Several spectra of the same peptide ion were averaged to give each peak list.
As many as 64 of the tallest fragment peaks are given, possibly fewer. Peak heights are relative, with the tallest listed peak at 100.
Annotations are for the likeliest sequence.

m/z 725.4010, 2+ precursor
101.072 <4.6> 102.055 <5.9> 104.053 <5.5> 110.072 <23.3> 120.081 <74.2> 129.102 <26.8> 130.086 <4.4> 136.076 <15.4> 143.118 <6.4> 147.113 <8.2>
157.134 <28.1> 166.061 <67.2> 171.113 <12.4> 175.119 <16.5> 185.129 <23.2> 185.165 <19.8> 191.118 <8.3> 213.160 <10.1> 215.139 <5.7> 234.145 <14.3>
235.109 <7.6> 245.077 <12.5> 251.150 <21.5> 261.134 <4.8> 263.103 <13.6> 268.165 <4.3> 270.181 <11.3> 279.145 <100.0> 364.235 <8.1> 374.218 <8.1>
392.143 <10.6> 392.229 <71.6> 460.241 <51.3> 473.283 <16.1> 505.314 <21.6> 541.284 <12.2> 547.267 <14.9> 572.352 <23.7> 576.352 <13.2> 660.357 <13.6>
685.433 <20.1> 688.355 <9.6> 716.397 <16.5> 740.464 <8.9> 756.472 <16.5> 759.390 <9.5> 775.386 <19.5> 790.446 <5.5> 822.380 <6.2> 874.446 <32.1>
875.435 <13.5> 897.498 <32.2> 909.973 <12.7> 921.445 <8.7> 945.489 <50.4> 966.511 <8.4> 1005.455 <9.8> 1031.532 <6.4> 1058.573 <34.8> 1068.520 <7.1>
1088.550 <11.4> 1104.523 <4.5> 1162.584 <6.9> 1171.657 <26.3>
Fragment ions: 279.145 b2 | 392.229 b3 | 166.061 b1 | 460.241 y4 | 945.489 y9 | 1058.573 y10 | 874.446 y8 | 157.134 internal IA-CO | 129.102 y1-H2O | 1171.657 y11 | 110.072 imm H | 185.129 internal IA | 505.314 b4 | 251.150 a2 | 775.386 y7 | 716.397 precursor-H2O^2 | 547.267 y5 | 234.145 y2 | 660.357 y6 | 875.435 y8 13C | 576.352 b5 | 171.113 internal AV | 147.113 y1 | 364.235 a3 | 374.218 b3-H2O | 143.118 internal AV-CO | 102.055 imm E | 790.446 b7 | 261.134 b2-H2O | 130.086 y1-NH3
Potential peptides:
1) [Formyl]-HILIAVDLSPESK | 99%
Formula: C65H108N16O21; Theoretical neutral mass: 1448.7875 Da; Share of listed intensity explained: 62%; Backbone bonds with an ion: 11 of 12; From protein: Universal stress protein A (uspA, P0AED0); Order not fixed by the main ion series: P10-E11

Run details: Species sampled: Escherichia coli. Fragmented using HCD.